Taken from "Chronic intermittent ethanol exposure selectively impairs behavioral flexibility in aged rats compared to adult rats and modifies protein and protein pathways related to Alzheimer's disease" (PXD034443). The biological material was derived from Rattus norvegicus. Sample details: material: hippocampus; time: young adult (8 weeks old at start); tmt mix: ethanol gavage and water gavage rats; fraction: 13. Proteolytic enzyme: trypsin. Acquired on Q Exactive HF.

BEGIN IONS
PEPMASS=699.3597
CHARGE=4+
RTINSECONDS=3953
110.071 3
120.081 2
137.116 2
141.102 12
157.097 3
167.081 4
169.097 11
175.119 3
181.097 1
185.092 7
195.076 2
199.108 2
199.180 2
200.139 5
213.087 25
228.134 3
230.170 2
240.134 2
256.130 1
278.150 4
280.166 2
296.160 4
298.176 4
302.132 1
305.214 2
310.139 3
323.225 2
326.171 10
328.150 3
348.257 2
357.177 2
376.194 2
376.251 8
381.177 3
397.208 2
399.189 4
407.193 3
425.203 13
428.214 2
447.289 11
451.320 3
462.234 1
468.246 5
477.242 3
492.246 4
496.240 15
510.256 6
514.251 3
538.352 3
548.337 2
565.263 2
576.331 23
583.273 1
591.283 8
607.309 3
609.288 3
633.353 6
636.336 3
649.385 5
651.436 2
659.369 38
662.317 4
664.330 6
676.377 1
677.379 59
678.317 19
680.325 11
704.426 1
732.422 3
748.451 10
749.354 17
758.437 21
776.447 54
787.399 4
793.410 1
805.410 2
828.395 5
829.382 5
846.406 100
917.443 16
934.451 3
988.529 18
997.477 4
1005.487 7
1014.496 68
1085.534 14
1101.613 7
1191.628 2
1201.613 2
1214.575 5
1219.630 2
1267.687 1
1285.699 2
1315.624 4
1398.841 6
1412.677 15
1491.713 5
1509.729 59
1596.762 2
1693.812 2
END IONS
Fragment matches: 141.10 = internal AP-28; 157.10 = internal PS-28; 167.08 = internal PS-18; 169.10 = internal AP; 175.12 = y1; 181.10 = internal PT-18; 185.09 = internal PS; 199.11 = internal PT; 213.09 = internal PD; 240.13 = internal APA; 256.13 = internal PAS; 278.15 = internal PPT-18; 280.17 = internal TVP-18; 296.16 = internal PPT; 298.18 = internal TVP; 302.13 = internal AET; 305.21 = whole tag; 310.14 = internal PTE-18; 326.17 = internal PDL; 328.15 = internal PTE; 348.26 = a1; 376.19 = y3; 376.25 = b1; 399.19 = internal PTEA; 425.20 = internal PPTE; 447.29 = b2; 477.24 = y4; 496.24 = internal PPTEA; 510.26 = internal PDLPS; 548.34 = a3; 576.33 = b3; 591.28 = y5; 607.31 = internal PDLPSP; 609.29 = internal PSPPTE; 649.39 = a4; 659.37 = b4-18; 677.38 = b4; 678.32 = y6; 748.45 = a5; 749.35 = y7; 758.44 = b5-18; 776.45 = b5; 828.40 = y8-18; 829.38 = y8-17; 846.41 = y8; 917.44 = y9; 988.53 = b7; 997.48 = y10-17; 1014.50 = y10; 1085.53 = y11; 1101.61 = b8; 1214.58 = y12; 1267.69 = b10-18; 1285.70 = b10; 1315.62 = y13; 1412.68 = y14; 1491.71 = y15-18; 1509.73 = y15; 1596.76 = y16; 1693.81 = y17
Peptide: [+304.2071]-AAETVPDLPSPPTEAPAPASNTSNR
ID confidence: 0.99
Molecular formula: C113[13C]7H193N31[15N]2O43; Calculated mass: 2793.4106 Da; Precursor error: -0.3 ppm; Share of listed intensity explained: 86%; Cleavages seen: 22 of 24; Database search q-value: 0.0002; Protein match: Target of myb1 like 2 membrane trafficking protein (Tom1l2, A0A8I5ZP70); Protein positions: 491-515; Order taken from the database: P6-D7, S23-N24